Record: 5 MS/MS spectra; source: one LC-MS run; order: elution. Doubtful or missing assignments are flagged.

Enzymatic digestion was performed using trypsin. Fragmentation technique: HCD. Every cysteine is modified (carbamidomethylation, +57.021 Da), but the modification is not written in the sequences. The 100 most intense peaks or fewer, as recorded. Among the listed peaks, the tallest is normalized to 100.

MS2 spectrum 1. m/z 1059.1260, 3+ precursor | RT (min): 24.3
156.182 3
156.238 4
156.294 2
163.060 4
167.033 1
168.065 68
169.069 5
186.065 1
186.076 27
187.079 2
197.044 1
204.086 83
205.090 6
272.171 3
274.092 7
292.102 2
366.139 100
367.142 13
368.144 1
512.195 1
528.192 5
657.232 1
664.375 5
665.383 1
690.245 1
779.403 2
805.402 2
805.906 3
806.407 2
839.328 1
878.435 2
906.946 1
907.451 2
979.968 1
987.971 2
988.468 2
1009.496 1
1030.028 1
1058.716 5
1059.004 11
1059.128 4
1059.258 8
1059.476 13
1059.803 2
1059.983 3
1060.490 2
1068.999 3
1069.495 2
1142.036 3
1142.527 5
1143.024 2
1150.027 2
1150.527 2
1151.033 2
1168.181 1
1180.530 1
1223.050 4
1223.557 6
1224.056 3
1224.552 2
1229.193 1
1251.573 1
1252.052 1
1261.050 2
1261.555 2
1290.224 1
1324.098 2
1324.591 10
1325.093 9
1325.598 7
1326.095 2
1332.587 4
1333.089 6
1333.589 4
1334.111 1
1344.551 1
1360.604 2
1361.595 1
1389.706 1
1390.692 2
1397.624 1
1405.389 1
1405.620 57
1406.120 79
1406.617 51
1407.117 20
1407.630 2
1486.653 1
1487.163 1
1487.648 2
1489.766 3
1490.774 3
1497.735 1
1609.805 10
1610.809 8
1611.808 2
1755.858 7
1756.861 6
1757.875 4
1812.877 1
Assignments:
272.171,y2+ +PR
664.375,y5+ +TYK
779.403,y6+ +D
1009.496,y8+ +TE
168.065,HexNAc-2H2O
186.076,HexNAc-H2O
204.086,HexNAc
366.139,HexHexNAc
512.195,HexHexNAcFuc
528.192,Hex2HexNAc
805.402,Y1++
878.435,Y1+Fuc++
906.946,Y2++
979.968,Y2+Fuc++
987.971,Y3++
1068.999,Y4++
1150.027,Y5++
1609.805,Y1+
1755.858,Y1+Fuc+
1812.877,Y2+
1059.128,precursor+++
169.069,HexNAc-2H2O isotope
187.079,HexNAc-H2O isotope
205.090,HexNAc isotope
367.142,HexHexNAc isotope
368.144,HexHexNAc 2nd isotope
665.383,y5+ isotope
805.906,Y1++ isotope
806.407,Y1++ 2nd isotope
907.451,Y2++ isotope
988.468,Y3++ isotope
1069.495,Y4++ isotope
1150.527,Y5++ isotope
1151.033,Y5++ 2nd isotope
1610.809,Y1+ isotope
1611.808,Y1+ 2nd isotope
1756.861,Y1+Fuc+ isotope
1757.875,Y1+Fuc+ 2nd isotope
Suggested sequence: GLNLTEDTYKPR plus an N-glycan near 1769 Da; its composition is open (fairly high, 90%)

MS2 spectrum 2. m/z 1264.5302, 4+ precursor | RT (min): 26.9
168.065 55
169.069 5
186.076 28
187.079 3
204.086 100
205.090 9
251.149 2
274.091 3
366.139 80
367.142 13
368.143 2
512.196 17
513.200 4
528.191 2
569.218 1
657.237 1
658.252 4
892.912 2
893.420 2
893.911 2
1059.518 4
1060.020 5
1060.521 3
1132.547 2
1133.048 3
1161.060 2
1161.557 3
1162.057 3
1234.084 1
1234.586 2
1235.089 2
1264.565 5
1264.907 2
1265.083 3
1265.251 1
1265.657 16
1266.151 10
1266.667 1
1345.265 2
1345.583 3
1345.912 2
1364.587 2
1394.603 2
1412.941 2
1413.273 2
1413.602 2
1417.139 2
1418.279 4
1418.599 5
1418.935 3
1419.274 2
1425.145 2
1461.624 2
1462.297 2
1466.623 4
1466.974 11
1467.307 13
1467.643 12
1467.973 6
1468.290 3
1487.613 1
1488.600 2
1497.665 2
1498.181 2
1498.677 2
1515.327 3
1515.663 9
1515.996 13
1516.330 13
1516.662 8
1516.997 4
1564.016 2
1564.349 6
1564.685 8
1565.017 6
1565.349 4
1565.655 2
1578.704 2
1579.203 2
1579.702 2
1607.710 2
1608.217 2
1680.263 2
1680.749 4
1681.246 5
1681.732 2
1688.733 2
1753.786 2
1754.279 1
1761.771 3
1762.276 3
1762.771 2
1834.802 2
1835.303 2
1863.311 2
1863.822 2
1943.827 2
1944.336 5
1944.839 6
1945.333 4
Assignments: none
Suggested sequence: not identified

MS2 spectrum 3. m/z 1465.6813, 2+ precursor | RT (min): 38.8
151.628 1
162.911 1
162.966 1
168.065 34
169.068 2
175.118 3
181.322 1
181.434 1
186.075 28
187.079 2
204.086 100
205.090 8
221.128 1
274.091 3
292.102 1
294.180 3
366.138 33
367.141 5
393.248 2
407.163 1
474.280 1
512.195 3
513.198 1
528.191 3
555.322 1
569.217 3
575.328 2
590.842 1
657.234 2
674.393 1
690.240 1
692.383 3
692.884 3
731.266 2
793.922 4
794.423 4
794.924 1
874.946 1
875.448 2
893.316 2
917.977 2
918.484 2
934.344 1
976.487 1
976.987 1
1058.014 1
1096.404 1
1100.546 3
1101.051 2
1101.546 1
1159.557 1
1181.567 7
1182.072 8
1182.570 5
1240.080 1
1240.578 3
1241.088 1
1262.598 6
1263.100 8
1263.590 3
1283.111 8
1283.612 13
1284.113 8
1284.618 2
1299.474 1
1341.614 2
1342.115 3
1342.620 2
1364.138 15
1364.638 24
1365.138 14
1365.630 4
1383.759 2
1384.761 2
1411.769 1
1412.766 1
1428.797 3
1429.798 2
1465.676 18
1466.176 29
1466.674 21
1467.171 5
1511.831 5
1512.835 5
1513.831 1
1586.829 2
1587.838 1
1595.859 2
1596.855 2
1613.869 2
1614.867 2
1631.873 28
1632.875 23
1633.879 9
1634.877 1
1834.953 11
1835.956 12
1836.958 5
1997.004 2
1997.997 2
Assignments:
175.118,y1+ +R
474.280,y3+ +WL
575.328,y4+ +T
674.393,y5+ +V
590.842,y10++
168.065,HexNAc-2H2O
186.075,HexNAc-H2O
204.086,HexNAc
366.138,HexHexNAc
528.191,Hex2HexNAc
917.977,Y2++
1428.797,Y0+
1631.873,Y1+
1834.953,Y2+
1997.004,Y3+
1465.676,precursor++
294.180,internal PPV
393.248,internal PPVV
169.068,HexNAc-2H2O isotope
187.079,HexNAc-H2O isotope
205.090,HexNAc isotope
367.141,HexHexNAc isotope
918.484,Y2++ isotope
1429.798,Y0+ isotope
1466.176,precursor++ isotope
1466.674,precursor++ 2nd isotope
1467.171,precursor++ 3rd isotope
1632.875,Y1+ isotope
1633.879,Y1+ 2nd isotope
1634.877,Y1+ 3rd isotope
1835.956,Y2+ isotope
1836.958,Y2+ 2nd isotope
1997.997,Y3+ isotope
Suggested sequence: FTPPVVNVTWLR plus an N-glycan near 1502 Da; its composition is open (fairly high, 90%)

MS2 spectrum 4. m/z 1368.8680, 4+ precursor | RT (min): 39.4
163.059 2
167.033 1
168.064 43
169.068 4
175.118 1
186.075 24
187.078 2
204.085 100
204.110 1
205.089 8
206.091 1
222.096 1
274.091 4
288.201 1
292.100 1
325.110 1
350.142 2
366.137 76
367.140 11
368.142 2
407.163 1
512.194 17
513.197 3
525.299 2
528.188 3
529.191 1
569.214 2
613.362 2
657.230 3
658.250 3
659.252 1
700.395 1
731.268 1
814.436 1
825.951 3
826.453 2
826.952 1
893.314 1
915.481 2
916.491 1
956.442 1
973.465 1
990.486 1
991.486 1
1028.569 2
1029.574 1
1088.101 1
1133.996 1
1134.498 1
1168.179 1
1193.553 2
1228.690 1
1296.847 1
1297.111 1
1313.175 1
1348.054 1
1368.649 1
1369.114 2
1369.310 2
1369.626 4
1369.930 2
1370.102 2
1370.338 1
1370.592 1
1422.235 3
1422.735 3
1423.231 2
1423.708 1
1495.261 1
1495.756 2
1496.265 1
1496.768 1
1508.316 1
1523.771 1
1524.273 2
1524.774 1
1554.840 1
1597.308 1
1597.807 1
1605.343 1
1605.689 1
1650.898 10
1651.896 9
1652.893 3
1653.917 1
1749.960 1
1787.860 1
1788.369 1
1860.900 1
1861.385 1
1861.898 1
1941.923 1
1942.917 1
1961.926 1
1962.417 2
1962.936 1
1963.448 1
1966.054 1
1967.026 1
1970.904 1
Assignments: none
Suggested sequence: no confident match

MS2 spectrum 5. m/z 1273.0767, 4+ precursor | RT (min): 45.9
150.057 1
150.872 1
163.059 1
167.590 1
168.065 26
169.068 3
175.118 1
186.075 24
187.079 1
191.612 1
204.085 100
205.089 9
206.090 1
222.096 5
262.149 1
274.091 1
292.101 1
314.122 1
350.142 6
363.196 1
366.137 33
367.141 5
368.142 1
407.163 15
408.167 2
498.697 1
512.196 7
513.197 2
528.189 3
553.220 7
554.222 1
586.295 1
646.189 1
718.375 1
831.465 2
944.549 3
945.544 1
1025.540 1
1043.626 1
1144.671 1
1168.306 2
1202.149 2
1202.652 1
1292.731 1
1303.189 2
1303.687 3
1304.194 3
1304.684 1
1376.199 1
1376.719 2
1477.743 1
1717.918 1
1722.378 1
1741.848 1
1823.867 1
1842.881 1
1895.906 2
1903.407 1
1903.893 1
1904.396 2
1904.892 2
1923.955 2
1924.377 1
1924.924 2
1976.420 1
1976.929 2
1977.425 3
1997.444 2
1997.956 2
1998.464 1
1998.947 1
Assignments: none
Suggested sequence: unknown